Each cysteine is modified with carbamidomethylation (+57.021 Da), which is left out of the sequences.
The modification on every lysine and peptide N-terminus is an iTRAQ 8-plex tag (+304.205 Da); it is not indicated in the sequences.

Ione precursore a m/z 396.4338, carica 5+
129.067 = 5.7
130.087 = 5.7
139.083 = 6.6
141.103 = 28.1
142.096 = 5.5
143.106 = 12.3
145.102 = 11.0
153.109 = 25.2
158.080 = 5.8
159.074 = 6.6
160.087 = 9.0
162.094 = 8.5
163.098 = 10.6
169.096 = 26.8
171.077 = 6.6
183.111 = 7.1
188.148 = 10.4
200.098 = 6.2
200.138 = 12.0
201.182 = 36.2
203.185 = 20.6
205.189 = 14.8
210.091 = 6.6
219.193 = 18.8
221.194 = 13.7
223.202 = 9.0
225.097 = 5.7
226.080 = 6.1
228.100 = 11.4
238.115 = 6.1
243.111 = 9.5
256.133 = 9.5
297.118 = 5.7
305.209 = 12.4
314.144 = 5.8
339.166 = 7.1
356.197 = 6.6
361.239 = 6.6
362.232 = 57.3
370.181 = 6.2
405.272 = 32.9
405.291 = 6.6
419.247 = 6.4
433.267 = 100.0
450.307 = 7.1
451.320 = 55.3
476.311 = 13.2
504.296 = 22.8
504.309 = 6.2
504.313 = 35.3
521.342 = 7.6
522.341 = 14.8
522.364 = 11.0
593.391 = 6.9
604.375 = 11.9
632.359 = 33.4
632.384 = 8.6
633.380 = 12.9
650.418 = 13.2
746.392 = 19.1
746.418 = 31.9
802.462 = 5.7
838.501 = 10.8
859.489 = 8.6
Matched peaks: 451.320: y1, 522.364: y2, 593.391: y3, 650.418: y4, 838.501: y6, 362.232: b1, 433.267: b2, 504.309: b3, 632.359: b4, 746.418: b5, 859.489: b6, 633.380: y4-NH3, 405.272: a2, 476.311: a3, 604.375: a4, 129.067: internal GA, 141.103: internal PA-CO, 169.096: internal PA, 243.111: internal QN, 314.144: internal AQN, 356.197: internal QNI
Best hit: GAAQNIIPASTGAAK (confident, 99%)
Elemental formula: C72[13C]14H148N24[15N]2O26
Precursor mass error: -7.2 ppm
Intensity explained: 50%
Bond coverage: 11 of 14
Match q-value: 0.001
Protein match: Glyceraldehyde-3-phosphate dehydrogenase (GAPDH, Q9N2D5)
Organism: Felis catus
Precursor neutral mass: 1977.133 Da

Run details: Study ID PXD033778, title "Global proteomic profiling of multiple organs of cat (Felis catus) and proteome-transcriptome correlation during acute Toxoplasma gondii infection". Taxon: Felis catus. Sample details: time: 7 days post-infection. Cleaved with trypsin. The spectra were recorded on TripleTOF 5600.